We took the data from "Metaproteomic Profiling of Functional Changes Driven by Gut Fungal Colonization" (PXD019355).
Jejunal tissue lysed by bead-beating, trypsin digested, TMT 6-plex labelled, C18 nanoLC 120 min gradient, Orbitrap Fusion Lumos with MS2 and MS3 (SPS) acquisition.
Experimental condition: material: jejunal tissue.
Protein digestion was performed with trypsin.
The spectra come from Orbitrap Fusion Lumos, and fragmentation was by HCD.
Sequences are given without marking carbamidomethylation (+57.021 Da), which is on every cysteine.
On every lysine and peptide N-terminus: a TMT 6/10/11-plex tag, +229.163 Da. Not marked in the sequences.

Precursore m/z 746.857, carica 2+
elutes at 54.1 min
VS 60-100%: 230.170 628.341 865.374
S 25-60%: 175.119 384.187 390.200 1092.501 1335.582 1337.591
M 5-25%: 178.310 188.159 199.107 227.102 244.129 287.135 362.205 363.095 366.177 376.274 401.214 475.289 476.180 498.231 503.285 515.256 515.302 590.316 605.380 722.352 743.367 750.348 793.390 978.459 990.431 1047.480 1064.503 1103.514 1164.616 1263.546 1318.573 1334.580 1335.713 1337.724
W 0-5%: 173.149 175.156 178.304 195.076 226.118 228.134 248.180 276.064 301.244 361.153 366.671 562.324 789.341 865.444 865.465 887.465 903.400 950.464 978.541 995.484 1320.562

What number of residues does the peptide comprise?
A total of 10 residues.

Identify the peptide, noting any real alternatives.
CLSCDLNPER [99%]

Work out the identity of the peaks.
- y1, 175.119
- int PE-CO, 199.107
- int PE, 227.102
- int LN, 228.134
- intact tag, 230.170
- int CD, 276.064
- y2-NH3, 287.135
- int LSC, 361.153
- a1, 362.205
- int SCD, 363.095
- y3-NH3, 384.187
- b1, 390.200
- y3, 401.214
- a2, 475.289
- int LSCD, 476.180
- y4-NH3, 498.231
- b2, 503.285
- y4, 515.256
- a3, 562.324
- b3, 590.316
- y5, 628.341
- a4, 722.352
- y6, 743.367
- b4, 750.348
- b5, 865.374
- y7, 903.400
- a6, 950.464
- b6, 978.459
- y8, 990.431
- a7, 1064.503
- b7, 1092.501
- y9, 1103.514

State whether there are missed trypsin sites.
Zero missed sites.

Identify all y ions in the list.
y1, y3, y4, y5, y6, y7, y8 and y9.